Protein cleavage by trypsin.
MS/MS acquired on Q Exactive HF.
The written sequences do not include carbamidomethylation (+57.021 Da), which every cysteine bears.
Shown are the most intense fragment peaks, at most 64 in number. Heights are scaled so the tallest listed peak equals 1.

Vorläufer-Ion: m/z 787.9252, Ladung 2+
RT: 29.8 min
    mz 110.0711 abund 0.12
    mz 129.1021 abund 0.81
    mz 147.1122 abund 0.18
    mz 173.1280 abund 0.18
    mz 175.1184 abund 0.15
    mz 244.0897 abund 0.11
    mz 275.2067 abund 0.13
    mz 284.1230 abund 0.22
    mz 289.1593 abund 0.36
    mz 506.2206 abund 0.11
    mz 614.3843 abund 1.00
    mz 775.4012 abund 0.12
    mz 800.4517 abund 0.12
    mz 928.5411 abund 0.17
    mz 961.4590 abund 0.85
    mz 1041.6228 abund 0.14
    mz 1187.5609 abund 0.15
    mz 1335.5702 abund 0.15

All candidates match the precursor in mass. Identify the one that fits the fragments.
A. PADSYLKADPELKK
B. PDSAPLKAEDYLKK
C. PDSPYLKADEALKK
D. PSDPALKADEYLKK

A; PADSYLKADPELKK.

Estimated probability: 0.99
Fragment ions: 614.38 (y5), 961.46 (b9), 129.10 (y1-H2O), 284.12 (b3), 147.11 (y1), 928.54 (y8), 1187.56 (b11), 1041.62 (y9), 275.21 (y2), 775.40 (b7), 800.45 (y7)